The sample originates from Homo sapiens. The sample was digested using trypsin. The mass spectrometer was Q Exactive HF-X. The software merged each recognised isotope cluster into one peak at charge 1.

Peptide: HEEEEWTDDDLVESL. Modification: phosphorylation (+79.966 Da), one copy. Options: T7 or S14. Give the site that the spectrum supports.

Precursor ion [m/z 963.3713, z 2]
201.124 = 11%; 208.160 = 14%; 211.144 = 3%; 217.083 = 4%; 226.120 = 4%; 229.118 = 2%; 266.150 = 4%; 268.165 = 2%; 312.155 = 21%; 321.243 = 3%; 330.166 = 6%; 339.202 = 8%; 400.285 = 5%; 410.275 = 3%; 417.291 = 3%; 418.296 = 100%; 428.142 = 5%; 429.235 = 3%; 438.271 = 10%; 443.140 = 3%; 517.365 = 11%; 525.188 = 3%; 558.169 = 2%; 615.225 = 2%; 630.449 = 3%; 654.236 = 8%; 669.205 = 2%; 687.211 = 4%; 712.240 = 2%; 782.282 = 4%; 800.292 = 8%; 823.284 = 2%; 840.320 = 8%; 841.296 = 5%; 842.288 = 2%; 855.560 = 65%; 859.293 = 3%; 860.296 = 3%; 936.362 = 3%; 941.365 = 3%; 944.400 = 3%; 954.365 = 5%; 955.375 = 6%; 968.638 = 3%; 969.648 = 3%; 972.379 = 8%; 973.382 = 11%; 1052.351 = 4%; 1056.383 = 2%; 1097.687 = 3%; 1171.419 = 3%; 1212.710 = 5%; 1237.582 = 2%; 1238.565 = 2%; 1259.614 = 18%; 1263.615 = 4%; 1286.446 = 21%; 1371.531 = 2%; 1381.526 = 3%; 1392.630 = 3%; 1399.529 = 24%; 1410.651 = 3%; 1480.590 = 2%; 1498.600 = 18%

S14 bears the modification, and the peptide is HEEEEWTDDDLVES(ph)L. The ion evidence from b10 at 1286.446, b11 at 1399.529 and b12 at 1498.600 matches a modified S14 and not a modification on T7.

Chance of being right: 99%
Peaks accounted for: 428.14 = y3, 525.19 = b4, 654.24 = b5, 840.32 = b6, 941.37 = b7, 1056.38 = b8, 1171.42 = b9, 1286.45 = b10, 1399.53 = b11, 1498.60 = b12, 201.12 = y2-H3PO4, 330.17 = y3-H3PO4, 429.24 = y4-H3PO4, 1381.53 = b11-H2O, 1480.59 = b12-H2O, 1371.53 = a11, 954.37 = p-H2O++